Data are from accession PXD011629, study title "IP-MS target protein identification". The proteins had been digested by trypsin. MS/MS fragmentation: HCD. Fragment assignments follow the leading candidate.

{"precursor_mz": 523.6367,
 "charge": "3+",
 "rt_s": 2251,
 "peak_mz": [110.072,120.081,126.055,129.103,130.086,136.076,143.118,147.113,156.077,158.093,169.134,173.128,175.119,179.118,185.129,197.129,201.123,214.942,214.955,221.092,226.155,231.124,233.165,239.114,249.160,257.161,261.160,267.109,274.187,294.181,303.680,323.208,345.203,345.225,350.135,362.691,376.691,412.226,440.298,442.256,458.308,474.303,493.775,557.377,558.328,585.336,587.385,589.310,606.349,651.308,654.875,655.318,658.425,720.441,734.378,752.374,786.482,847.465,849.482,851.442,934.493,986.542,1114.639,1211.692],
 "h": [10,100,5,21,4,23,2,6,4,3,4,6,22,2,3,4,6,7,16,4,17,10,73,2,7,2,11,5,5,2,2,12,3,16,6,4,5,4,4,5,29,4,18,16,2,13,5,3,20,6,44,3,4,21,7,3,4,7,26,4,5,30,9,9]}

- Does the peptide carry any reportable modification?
  No reportable modification.

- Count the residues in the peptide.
  It contains 13 residues.

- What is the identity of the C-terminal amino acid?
  Arginine, symbol R.

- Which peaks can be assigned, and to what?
  175.119 y1 +R, 274.187 y2 +V, 345.225 y3 +A, 458.308 y4 +L, 557.377 y5 +V, 720.441 y6 +Y, 849.482 y7 +E, 986.542 y8 +H, 493.775 y8^2, 1114.639 y9 +K, 1211.692 y10 +P, 606.349 y10^2, 654.875 y11^2 +P, 261.160 b2 +FL, 158.093 y1-NH3, 257.161 y2-NH3, 440.298 y4-H2O, 233.165 a2, 185.129 LA internal, 226.155 PK internal, 239.114 HE-CO internal, 267.109 HE internal, 323.208 PPK internal, 589.310 PPKHE internal, 655.318 PKHEY internal, 752.374 PPKHEY internal, 110.072 Imm-H, 120.081 Imm-F, 136.076 Imm-Y

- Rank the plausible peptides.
  * FLPPKHEYVLAVR - secure, 99%

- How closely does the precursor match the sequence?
  The calculated m/z is 523.6364, so the error is +0.5 ppm.